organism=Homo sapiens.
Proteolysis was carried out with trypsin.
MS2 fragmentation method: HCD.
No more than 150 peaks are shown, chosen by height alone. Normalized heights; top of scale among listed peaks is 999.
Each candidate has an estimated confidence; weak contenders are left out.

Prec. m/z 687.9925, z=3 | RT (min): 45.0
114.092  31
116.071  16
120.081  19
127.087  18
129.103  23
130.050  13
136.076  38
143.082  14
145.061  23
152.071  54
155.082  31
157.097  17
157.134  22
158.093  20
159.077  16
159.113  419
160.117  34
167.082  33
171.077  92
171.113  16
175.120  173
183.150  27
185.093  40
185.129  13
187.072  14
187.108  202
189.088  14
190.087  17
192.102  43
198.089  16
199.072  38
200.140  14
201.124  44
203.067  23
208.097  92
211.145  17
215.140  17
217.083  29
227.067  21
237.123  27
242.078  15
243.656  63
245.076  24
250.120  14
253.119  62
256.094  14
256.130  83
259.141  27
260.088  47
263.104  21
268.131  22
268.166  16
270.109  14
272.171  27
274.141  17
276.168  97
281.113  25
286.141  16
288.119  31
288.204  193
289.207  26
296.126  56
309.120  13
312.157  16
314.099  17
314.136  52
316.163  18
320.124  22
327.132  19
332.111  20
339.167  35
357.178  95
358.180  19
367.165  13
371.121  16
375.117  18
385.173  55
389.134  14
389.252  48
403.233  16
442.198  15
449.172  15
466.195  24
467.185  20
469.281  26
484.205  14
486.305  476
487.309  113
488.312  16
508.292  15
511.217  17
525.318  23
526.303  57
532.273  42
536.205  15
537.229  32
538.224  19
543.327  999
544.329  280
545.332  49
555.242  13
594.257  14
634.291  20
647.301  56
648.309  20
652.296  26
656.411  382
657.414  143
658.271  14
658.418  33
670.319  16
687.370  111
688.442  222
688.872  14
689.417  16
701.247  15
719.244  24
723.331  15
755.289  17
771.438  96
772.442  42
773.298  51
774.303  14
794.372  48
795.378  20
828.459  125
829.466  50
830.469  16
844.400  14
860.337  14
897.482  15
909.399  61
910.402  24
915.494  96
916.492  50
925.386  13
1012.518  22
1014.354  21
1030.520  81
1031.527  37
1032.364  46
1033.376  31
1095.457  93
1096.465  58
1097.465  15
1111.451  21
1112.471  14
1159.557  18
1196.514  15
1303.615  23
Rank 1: SVSTPSEAGSQ[+0.9840]DSGDLGPLTR, probability 99%
Share of listed intensity explained: 69%
Cleavages seen: 15 of 20
Protein: Cytoplasmic dynein 1 intermediate chain 1 (DYNC1I1, O14576)
Position in protein: 102-122
Order not shown by the fragments: S1-V2, P5-A8, G9-S10
Peak annotations: 175.120 (y1 +R), 276.168 (y2 +T), 389.252 (y3 +L), 486.305 (y4 +P), 243.656 (y4^2), 543.327 (y5 +G), 656.411 (y6 +L), 771.438 (y7 +D), 828.459 (y8 +G), 915.494 (y9 +S), 1030.520 (y10 +D), 1159.557 (y11 +Q[+0.9840]), 1303.615 (y13 +GS), 844.400 (y17^2), 187.108 (b2 +SV), 274.141 (b3 +S), 158.093 (y1-NH3), 259.141 (y2-NH3), 469.281 (y4-NH3), 525.318 (y5-H2O), 526.303 (y5-NH3), 897.482 (y9-H2O), 1012.518 (y10-H2O), 256.130 (b3-H2O), 357.178 (b4-H2O), 159.113 (a2), 127.087 (int(GP-CO)), 145.061 (int(GS)), 155.082 (int(GP)), 157.097 (int(PS-CO)), 167.082 (int(PS-H2O)), 171.077 (int(ST-H2O)), 171.113 (int(LG)), 183.150 (int(PL-CO)), 185.093 (int(PS)), 189.088 (int(ST)), 199.072 (int(SE-H2O)), 203.067 (int(DS)), 211.145 (int(PL)), 215.140 (int(LT)), 217.083 (int(SE)), 242.078 (int(DSG-H2O)), 245.076 (int(Q[+0.9840]D)), 260.088 (int(DSG)), 268.131 (int(STP-H2O)), 268.166 (int(LGP)), 270.109 (int(SEA-H2O)), 286.141 (int(STP)), 288.119 (int(SEA)), 296.126 (int(PSE-H2O)), 314.099 (int(SQ[+0.9840]D-H2O)), 314.136 (int(PSE)), 332.111 (int(SQ[+0.9840]D)), 375.117 (int(DSGD)), 385.173 (int(PSEA)), 389.134 (int(GSQ[+0.9840]D)), 442.198 (int(PSEAG)), 160.117 (a2 M+1), 358.180 (b4-H2O M+1), 487.309 (y4 M+1), 488.312 (y4 M+2), 544.329 (y5 M+1), 545.332 (y5 M+2), 657.414 (y6 M+1), 658.418 (y6 M+2), 772.442 (y7 M+1), 829.466 (y8 M+1), 830.469 (y8 M+2), 916.492 (y9 M+1), 1031.527 (y10 M+1)